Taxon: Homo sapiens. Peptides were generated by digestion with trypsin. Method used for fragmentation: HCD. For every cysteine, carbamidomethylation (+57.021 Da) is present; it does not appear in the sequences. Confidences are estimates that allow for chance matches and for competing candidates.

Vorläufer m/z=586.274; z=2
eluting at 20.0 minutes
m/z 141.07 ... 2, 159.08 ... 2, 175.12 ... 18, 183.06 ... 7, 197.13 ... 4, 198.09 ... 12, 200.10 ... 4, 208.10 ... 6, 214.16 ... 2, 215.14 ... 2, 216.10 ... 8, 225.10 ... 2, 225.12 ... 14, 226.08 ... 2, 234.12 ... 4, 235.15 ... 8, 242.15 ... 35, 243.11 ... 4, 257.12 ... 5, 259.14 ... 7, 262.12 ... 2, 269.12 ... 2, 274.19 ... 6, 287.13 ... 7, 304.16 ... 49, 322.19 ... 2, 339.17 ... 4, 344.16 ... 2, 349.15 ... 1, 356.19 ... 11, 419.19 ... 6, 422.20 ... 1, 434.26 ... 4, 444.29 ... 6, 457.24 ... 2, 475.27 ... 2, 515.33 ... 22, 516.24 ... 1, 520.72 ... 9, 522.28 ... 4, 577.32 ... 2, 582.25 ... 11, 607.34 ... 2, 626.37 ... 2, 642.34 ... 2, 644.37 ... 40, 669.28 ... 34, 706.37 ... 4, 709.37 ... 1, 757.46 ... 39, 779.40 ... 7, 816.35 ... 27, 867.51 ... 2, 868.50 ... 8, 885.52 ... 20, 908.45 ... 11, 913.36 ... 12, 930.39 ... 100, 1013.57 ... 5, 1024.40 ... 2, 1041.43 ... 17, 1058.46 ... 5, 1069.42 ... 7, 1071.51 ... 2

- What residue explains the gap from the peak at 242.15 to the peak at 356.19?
  The gap amounts to 114.04; the matching residue is asparagine (N) at residue mass 114.04.

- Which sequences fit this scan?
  {"LQNFSYDQ(deam)R": 0.99}

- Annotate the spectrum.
  175.12 = y1; 304.16 = y2; 419.19 = y3; 582.25 = y4; 669.28 = y5; 816.35 = y6; 930.39 = y7; 1058.46 = y8; 242.15 = b2; 356.19 = b3; 287.13 = y2-NH3; 913.36 = y7-NH3; 1041.43 = y8-NH3; 520.72 = y8-H2O++; 225.12 = b2-NH3; 339.17 = b3-NH3; 214.16 = a2; 234.12 = internal NF-CO; 243.11 = internal QN; 262.12 = internal NF; 349.15 = internal NFS

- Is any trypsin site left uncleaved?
  None.

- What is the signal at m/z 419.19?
  Peak at m/z 419.19, assigned y3: the last 3 residues (DQR), charge 1+.

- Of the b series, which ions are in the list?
  b2 and b3.